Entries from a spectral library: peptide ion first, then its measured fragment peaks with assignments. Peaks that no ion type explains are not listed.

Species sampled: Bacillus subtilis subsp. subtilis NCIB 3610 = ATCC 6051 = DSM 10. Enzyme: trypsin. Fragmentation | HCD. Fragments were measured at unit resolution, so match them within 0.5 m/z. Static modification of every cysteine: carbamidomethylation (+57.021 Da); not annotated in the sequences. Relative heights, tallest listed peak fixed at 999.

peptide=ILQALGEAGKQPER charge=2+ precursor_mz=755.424
227.2, 183 "b2"
355.2, 418 "b3"
356.2, 77 "b3+i"
398.2, 66 "a4"
401.2, 421 "y3"
402.2, 57 "y3+i"
426.2, 315 "b4"
486.4, 92 "y9²⁺"
511.2, 64 "y4-H2O"
529.2, 161 "y4"
530.2, 62 "y4+i"
542.8, 83 "y10²⁺"
578.2, 81 "b6-H2O or y11²⁺"
642.4, 207 "y12²⁺"
657.2, 55 "y5"
699.1, 112 "y13²⁺"
714.3, 204 "y6"
785.4, 338 "y7"
786.4, 76 "y7+i"
914.5, 157 "y8"
954.5, 60 "y9-NH3"
971.4, 999 "y9"
972.6, 207 "y9+i"
1084.6, 481 "y10"
1085.7, 111 "y10+i"
1155.6, 441 "y11"
1156.6, 190 "y11+i"
Est. probability: 0.99

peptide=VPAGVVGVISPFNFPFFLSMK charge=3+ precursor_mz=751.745
278.2, 129 "y2"
325.2, 317 "b4"
365.2, 301 "y3"
424.3, 436 "b5"
425.3, 154 "b5+i"
478.2, 261 "y4"
523.3, 152 "b6"
580.3, 555 "b7"
581.4, 136 "b7+i"
625.3, 263 "y5"
651.4, 109 "a8"
679.3, 693 "b8"
680.5, 290 "b8+i"
687.7, 162 "y11²⁺"
693.3, 362 "b14²⁺"
772.3, 122 "y6"
792.4, 215 "b9"
793.5, 132 "b9+i"
851.4, 168 "y7-H2O"
869.4, 999 "y7"
870.4, 645 "y7+i"
879.4, 189 "b10"
880.3, 122 "b10+i"
1016.4, 202 "y8"
1130.5, 211 "y9"
Est. probability: 0.99